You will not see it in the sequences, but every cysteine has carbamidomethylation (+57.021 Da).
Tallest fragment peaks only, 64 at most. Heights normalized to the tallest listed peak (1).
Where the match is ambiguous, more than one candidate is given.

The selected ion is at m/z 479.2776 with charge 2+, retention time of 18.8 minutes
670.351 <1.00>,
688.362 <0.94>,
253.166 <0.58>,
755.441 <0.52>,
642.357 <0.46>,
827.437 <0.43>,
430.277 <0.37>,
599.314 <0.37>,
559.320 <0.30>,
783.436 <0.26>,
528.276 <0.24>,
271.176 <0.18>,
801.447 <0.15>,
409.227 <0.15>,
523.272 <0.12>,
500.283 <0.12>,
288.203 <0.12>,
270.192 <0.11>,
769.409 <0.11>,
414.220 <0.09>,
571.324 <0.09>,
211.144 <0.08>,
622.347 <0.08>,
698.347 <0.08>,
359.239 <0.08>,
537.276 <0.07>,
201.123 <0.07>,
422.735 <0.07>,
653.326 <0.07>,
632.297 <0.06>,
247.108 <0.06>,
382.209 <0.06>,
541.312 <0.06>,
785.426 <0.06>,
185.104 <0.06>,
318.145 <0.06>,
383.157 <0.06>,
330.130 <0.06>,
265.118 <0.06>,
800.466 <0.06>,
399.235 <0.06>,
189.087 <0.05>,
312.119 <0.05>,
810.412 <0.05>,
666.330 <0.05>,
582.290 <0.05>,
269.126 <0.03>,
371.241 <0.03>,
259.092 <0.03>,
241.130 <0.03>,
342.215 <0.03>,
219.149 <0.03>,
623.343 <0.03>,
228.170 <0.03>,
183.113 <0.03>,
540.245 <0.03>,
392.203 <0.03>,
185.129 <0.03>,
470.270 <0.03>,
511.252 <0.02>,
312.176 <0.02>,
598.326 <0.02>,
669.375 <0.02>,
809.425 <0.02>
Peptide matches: {"LREEAALR": 0.99}
Modifications: none | Formula: C40H72N14O13 | Calculated mass: 956.5403 Da | Precursor error: +0.3 ppm | Matched intensity: 79% | Precursor neutral mass: 956.541 Da | Order taken from the database: none
Fragment assignments:
mz,ion
185.129,internal AL
253.166,b2-NH3
259.092,internal EE
270.192,b2
271.176,y2-NH3
288.203,y2
312.119,internal EEA-H2O
330.130,internal EEA
342.215,y3-NH3
359.239,y3
371.241,a3
382.209,b3-NH3
399.235,b3
414.220,y7-NH3++
422.735,y7++
430.277,y4
470.270,precursor-H2O++
500.283,a4
511.252,b4-NH3
528.276,b4
541.312,y5-H2O
559.320,y5
571.324,a5
582.290,b5-NH3
599.314,b5
642.357,a6
653.326,b6-NH3
670.351,b6
688.362,y6
755.441,a7
783.436,b7
827.437,y7-NH3

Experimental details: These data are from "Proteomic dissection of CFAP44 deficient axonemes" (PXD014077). Sample from Leishmania mexicana MHOM/GT/2001/U1103. Sample details: strain: MHOM/GT/2001/U1103 Cas9 T7; material: flagellar skeletons (axonemes) of promastigotes; genotype: parental (Cas9 T7); extract: detergent- and salt-insoluble flagellar skeleton fraction. Enzyme: trypsin. MS instrument: Q Exactive | fragmentation: HCD.